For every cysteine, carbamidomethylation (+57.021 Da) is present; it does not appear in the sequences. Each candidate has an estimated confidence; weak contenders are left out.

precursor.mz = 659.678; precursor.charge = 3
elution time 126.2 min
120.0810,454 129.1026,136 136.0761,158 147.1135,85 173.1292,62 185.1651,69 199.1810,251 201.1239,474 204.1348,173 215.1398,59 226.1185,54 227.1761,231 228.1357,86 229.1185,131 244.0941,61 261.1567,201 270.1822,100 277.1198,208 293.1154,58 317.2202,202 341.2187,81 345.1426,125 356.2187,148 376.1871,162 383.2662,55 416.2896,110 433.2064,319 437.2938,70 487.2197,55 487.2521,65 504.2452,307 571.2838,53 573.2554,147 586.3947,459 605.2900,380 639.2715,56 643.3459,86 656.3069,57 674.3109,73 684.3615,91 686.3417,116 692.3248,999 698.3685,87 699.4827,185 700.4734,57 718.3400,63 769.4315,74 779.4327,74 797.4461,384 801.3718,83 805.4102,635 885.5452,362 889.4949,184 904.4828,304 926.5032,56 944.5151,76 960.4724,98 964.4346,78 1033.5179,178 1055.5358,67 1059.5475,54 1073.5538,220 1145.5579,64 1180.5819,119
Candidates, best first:
1) ILELGDGVFEVLSTAGDNK 0.99
Chemical formula: C87H141N21O31
Intensity explained: 66%
Bonds covered: 14 of 18
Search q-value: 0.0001
Source protein: Chaperone protein DnaK (dnaK, P45554)
Protein positions: 178-196
Observed mass: 1976.012 Da
Specificity: one end was not made by the enzyme
Stretches of unproven order: L4-G7
Fragment annotation: y7 at 692.32 | y8 at 805.41 | LS internal at 201.12 | Imm-F at 120.08 | b8 at 797.45 | y6 at 605.29 | y4 at 433.21 | y5 at 504.25 | y9 at 904.48 | a2 at 199.18 | b2 at 227.18 | b10 at 1073.55 | FE internal at 277.12 | y2 at 261.16 | y10 at 1033.52 | y3 at 376.19 | b3 at 356.22 | y1-H2O at 129.10 | EV internal at 229.12 | TAGD internal at 345.14 | y11 at 1180.58 | b7 at 698.37 | y1 at 147.11 | b9 at 944.52 | b8-H2O at 779.43 | y7-H2O at 674.31 | b10-H2O at 1055.54 | LS-CO internal at 173.13 | AGD internal at 244.09 | b9-H2O at 926.50 | y5-NH3 at 487.22

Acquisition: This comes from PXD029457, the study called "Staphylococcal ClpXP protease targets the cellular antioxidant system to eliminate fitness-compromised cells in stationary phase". The biological material was derived from Staphylococcus aureus. The peptides result from digestion with trypsin. The spectra were recorded on Orbitrap Fusion Lumos.